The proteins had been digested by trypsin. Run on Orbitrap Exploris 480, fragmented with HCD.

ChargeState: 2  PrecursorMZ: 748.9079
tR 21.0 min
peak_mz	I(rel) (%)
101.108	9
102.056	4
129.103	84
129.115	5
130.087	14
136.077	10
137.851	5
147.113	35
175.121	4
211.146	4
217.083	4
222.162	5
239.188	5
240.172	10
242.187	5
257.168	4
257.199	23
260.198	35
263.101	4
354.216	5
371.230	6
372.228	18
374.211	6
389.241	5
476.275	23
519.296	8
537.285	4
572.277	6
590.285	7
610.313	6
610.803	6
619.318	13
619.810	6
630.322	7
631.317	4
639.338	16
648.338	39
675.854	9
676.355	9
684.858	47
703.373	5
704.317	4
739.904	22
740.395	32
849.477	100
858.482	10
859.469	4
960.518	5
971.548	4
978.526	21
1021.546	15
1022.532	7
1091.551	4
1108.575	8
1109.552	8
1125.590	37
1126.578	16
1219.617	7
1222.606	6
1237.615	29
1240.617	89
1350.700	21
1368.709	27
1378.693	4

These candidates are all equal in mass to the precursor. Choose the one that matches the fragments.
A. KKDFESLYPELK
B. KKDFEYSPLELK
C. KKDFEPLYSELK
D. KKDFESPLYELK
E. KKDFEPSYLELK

Option C, KKDFEPLYSELK. b and y ions matched: 18 for A, 18 for B, 22 for C, 18 for D and 18 for E.

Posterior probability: 99%
Interpreted peaks:
- 101.108: a1
- 102.056: imm(E)
- 129.103: y1-H2O
- 130.087: y1-NH3
- 136.077: imm(Y)
- 147.113: y1
- 211.146: int PL
- 217.083: int SE
- 239.188: b2-H2O
- 240.172: b2-NH3
- 242.187: y2-H2O
- 257.199: b2
- 260.198: y2
- 354.216: b3-H2O
- 371.230: y3-H2O
- 372.228: b3
- 374.211: int PLY
- 389.241: y3
- 476.275: y4
- 519.296: b4
- 590.285: int PLYSE
- 610.313: b10-H2O²⁺
- 610.803: b10-NH3²⁺
- 619.318: b10²⁺
- 630.322: b5-H2O
- 631.317: b5-NH3
- 639.338: y5
- 648.338: b5
- 675.854: b11²⁺
- 676.355: b11²⁺+i
- 684.858: y11²⁺
- 703.373: int PLYSEL
- 739.904: precursor-H2O²⁺
- 740.395: precursor-NH3²⁺
- 849.477: y7
- 858.482: b7
- 960.518: y8-H2O
- 978.526: y8
- 1021.546: b8
- 1091.551: b9-NH3
- 1108.575: b9
- 1125.590: y9
- 1219.617: b10-H2O
- 1222.606: y10-H2O
- 1237.615: b10
- 1240.617: y10
- 1350.700: b11
- 1368.709: y11